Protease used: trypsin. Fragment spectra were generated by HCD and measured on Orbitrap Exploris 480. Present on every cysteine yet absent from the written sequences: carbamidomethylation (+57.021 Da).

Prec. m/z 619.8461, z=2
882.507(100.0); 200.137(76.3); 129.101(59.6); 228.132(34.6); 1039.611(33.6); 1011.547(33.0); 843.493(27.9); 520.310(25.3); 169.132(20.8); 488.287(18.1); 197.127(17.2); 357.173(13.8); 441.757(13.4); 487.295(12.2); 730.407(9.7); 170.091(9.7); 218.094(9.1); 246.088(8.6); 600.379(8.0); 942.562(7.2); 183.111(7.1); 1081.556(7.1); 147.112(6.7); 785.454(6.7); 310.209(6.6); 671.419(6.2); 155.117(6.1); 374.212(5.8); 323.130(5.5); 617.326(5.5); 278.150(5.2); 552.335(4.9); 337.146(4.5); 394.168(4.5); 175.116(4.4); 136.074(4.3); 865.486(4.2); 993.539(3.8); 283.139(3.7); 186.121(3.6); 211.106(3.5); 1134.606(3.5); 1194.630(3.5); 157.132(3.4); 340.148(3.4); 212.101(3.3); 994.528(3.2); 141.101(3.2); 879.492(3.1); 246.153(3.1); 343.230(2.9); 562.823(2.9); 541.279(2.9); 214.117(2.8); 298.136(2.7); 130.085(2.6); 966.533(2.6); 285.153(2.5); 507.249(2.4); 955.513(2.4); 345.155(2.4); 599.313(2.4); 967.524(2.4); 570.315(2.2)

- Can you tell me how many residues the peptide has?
  It has 11 residues.

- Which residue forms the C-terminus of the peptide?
  R, that is, arginine.

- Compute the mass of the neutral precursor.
  Take the m/z, subtract 1.00728, multiply what remains by 2, and you get 1237.678 Da.

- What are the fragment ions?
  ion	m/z
y1	175.116
y2	246.153
y3	374.212
y4	487.295
y5	600.379
y6	671.419
y7	785.454
y8	882.507
y8 2+	441.757
y9	1011.547
y10 2+	562.823
b2	228.132
b3	357.173
b9	993.539
y9-NH3	994.528
b2-NH3	211.106
b3-NH3	340.148
a2	200.137
int PN	212.101
int PNA	283.139

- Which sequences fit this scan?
  #1 NIEPNALLQAR, 0.99

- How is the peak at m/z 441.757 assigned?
  The m/z 441.757 peak is y8 2+, meaning the last 8 residues (PNALLQAR), charge 2+.

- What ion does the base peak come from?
  For m/z 882.507, the assignment is y8: the last 8 residues (PNALLQAR), charge 1+.

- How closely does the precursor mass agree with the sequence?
  The expected m/z is 619.8462, making the error -0.2 ppm.

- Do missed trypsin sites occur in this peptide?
  Missed sites: 0.